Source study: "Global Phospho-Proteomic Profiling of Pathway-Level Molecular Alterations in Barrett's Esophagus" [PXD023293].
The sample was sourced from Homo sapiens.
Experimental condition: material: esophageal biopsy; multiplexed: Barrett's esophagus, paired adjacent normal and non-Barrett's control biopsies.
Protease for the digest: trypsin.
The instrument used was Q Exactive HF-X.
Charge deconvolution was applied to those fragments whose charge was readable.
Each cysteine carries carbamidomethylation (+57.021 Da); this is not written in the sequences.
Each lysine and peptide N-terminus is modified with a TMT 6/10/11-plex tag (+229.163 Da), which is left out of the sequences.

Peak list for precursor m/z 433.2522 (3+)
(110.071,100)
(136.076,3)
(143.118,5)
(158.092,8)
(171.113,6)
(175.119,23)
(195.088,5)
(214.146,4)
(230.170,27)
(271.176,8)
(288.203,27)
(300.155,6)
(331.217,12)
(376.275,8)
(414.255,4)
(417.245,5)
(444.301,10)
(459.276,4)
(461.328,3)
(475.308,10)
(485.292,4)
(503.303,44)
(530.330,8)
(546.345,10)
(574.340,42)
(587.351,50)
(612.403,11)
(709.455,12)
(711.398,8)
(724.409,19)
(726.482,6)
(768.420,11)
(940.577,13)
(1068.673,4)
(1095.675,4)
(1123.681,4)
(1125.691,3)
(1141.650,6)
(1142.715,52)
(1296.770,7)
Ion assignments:
175.119	y1
288.203	y2
417.245	y3
530.330	y4
587.351	y5
724.409	y6
331.217	b1
503.303	b3
574.340	b4
711.398	b5
768.420	b6
158.092	y1-NH3
271.176	y2-NH3
414.255	b2-H2O
485.292	b3-H2O
475.308	a3
546.345	a4
143.118	internal GL-CO
171.113	internal GL
195.088	internal HG
300.155	internal GLE
110.071	immonium H
230.170	cleaved tag
Assignment: TTAAHGLELR (99%)
Intensity explained: 74%
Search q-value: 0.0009
Protein: Asparagine synthetase [glutamine-hydrolyzing] (ASNS, P08243)
Position in protein: 408-417
Protein's organism: Homo sapiens
Measured neutral mass: 1296.735 Da
Order not shown by the fragments: T2-A3